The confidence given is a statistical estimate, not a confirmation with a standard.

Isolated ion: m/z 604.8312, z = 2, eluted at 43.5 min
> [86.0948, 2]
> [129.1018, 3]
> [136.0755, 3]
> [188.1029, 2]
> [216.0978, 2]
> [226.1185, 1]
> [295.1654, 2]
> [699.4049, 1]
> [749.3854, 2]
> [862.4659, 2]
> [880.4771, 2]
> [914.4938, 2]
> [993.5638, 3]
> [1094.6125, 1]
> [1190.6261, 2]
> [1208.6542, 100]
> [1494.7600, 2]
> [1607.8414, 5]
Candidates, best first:
#1 NTLDDKKVYL, probability 90%
Elemental formula: C54H89N13O18
Precursor mass error: +2.5 ppm
Bonds covered: 4 of 9
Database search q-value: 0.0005
Protein match: Coiled-coil domain-containing protein 93 (CCDC93, Q567U6)
Protein positions: 523-532
Taxon: Homo sapiens
Residues whose order the peaks leave open: D4-V8, Y9-L10
Marked peaks: y2+ at 295.1654, y7+ at 880.4771, y8+ at 993.5638, y9+ at 1094.6125, b2+ at 216.0978, b8+ at 914.4938, y7-H2O+ at 862.4659, a2+ at 188.1029, precursor+ at 1208.6542, Imm-L/I at 86.0948, Imm-Y at 136.0755

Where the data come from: Sampled organism(s): Homo sapiens. Experimental condition: run type: fraction series; strain: SK-N-MC expressing HLA-A*02:01; material: cells; health: Ewing sarcoma; treatment: untreated; extract: HLA class I peptides (bb7.2 immunoprecipitation); fraction: 8. The peptides went into the measurement without being digested by a protease. The experiment used Orbitrap Fusion as its mass spectrometer.